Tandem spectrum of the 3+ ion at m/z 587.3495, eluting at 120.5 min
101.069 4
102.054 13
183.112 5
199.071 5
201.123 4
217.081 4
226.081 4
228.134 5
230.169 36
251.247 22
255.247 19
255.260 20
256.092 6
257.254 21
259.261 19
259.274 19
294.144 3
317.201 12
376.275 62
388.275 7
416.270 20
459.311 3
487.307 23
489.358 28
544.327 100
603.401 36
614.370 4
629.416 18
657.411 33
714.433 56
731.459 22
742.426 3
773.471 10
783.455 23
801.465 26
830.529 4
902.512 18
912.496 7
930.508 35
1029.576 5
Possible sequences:
1) [TMT6plex]-SVAGIGSEVQNLK[TMT6plex]	secure, 99%
Monoisotopic mass: 1759.0245 Da
Mass error: +1.2 ppm
Backbone bonds with an ion: 12 of 12
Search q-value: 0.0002
Organism: Mytilus galloprovincialis
Observed mass: 1759.027 Da
Fragment annotation:
101.069 4 Q immonium
102.054 13 E immonium
183.112 5 unknown
199.071 5 SE-H2O internal
201.123 4 unknown
217.081 4 SE internal
226.081 4 unknown
228.134 5 VQ internal
230.169 36 cleaved tag
251.247 22 unknown
255.247 19 unknown
255.260 20 unknown
256.092 6 unknown
257.254 21 unknown
259.261 19 unknown
259.274 19 unknown
294.144 3 unknown
317.201 12 b1
376.275 62 y1
388.275 7 a2
416.270 20 b2
459.311 3 a3
487.307 23 b3
489.358 28 y2
544.327 100 b4
603.401 36 y3
614.370 4 unknown
629.416 18 a5
657.411 33 b5
714.433 56 b6
731.459 22 y4
742.426 3 unknown
773.471 10 a7
783.455 23 b7-H2O
801.465 26 b7
830.529 4 y5
902.512 18 a8
912.496 7 b8-H2O
930.508 35 b8
1029.576 5 b9

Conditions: Sample organism: Mytilus galloprovincialis. Experimental condition: material: oocytes; multiplexed conditions: seawater control, DMSO 1.5 M, ethylene glycol 1.5 M, each cryoprotectant with flash freezing or monitored slow freezing; fraction: 5. The enzyme used for digestion was trypsin. Acquisition instrument: LTQ Orbitrap Elite.